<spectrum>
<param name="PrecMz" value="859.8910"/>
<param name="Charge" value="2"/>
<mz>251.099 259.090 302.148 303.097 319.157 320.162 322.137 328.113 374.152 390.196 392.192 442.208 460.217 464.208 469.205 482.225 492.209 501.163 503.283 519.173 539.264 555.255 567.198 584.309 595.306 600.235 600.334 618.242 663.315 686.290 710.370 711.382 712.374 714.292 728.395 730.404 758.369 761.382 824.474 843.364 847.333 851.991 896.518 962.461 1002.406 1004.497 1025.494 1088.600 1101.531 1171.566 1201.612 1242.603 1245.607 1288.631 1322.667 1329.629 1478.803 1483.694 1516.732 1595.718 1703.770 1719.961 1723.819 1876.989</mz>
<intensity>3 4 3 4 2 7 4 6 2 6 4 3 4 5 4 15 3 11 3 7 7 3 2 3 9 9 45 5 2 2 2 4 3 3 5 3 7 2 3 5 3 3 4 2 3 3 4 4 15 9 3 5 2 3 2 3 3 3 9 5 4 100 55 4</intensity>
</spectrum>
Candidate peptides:
  [Acetyl]-MEESVNQMQPLNEK | secure
Mods: acetylation on the N-terminus
Precursor mass error: +1.4 ppm
Intensity explained: 23%
Measured neutral mass: 1717.767 Da
Order not fixed by the main ion series: M1-E2, E3-S4, N6-M8, N12-K14
Identified fragments:
303.097: b2
390.196: y3
501.163: b4-H2O
503.283: y4
519.173: b4
600.235: b5-H2O
600.334: y5
618.242: b5
728.395: y6
1101.531: y9

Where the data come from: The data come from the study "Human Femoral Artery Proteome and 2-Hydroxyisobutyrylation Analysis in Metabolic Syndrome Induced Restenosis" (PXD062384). The sample was sourced from Homo sapiens. Proteins were cut into peptides with trypsin. These spectra were measured on timsTOF Pro. Fragment m/z values are singly charged equivalents where a charge could be assigned, and as recorded otherwise.